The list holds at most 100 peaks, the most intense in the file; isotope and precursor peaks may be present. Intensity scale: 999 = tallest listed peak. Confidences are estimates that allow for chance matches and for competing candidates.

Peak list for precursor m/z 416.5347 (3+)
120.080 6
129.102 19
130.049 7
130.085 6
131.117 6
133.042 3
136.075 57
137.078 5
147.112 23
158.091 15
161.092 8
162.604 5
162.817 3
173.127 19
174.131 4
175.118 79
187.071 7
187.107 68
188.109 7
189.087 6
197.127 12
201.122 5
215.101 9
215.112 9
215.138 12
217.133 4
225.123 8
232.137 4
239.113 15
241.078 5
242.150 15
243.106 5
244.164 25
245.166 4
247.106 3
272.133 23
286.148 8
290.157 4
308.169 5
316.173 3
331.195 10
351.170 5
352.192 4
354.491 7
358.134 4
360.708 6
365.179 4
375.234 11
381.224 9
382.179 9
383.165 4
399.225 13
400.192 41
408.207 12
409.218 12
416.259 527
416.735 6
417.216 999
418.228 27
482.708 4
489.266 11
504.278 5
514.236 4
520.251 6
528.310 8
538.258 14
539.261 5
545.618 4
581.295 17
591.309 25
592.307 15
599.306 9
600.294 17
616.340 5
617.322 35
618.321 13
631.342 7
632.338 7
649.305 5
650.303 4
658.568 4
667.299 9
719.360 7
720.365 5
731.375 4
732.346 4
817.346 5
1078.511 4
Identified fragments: 147.112: y1 +K; 244.164: y2 +P; 331.195: y3 +S; 418.228: y4 +S; 581.295: y5 +Y; 239.113: b2 +HT; 352.192: b3 +I; 409.218: b4 +G; 538.258: b5 +E; 667.299: b6 +E; 129.102: y1-H2O; 130.085: y1-NH3; 520.251: b5-H2O; 381.224: a4; 136.075: immonium Y; 137.078: immonium Y M+1; 245.166: y2 M+1; 539.261: b5 M+1
Call: HTIGEEYSSPK
Confidence: almost certain
Could also be: none close
Error: -0.6 ppm; Bonds covered: 9 of 10; Protein match: OTU domain-containing protein (otub-3, F5GU86); Observed mass: 1246.582 Da; Residues the ladder does not order: H1-T2

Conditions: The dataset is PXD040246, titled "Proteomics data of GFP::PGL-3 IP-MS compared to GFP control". The biological source of the sample is Caenorhabditis elegans. Sample conditions: material: embryos; treatment: heat stress (26 °C); extract: GFP-Trap immunoprecipitation. Protein digestion was performed with trypsin. MS instrument: Orbitrap Exploris 480 | fragmentation: HCD.